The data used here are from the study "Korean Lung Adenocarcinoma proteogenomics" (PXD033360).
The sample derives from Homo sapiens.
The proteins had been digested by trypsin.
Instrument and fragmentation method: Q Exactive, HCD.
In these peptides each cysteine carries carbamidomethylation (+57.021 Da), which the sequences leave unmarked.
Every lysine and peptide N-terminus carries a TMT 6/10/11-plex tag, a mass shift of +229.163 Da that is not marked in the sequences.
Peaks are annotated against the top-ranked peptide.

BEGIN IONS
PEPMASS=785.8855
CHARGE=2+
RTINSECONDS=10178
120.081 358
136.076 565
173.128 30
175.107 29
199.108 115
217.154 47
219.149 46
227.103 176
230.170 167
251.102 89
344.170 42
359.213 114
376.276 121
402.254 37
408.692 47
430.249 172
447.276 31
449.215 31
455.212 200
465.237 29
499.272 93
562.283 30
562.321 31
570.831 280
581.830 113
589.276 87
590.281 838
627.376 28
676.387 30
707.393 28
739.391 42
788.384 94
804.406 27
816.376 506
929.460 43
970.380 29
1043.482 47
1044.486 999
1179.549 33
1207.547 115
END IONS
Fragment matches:
* 217.154 = y2
* 359.213 = b1
* 430.249 = b2
* 590.281 = b3
* 816.376 = b5
* 929.460 = b6
* 1044.486 = b7
* 1207.547 = b8
* 402.254 = a2
* 562.283 = a3
* 788.384 = a5
* 1179.549 = a8
* 199.108 = internal PE-CO
* 227.103 = internal PE
* 455.212 = internal PELD
* 120.081 = Imm-F
* 136.076 = Imm-Y
* 230.170 = whole tag
First choice: EACPELDYFVV
Assignment confidence: secure, 99%
Alternatives: n/a
Modifications: only the fixed ones
Monoisotopic mass: 1569.7588 Da
Organism: Homo sapiens
Neutral mass: 1569.756 Da
Peptide ends: one end was not made by the enzyme
Stretches of unproven order: P4-E5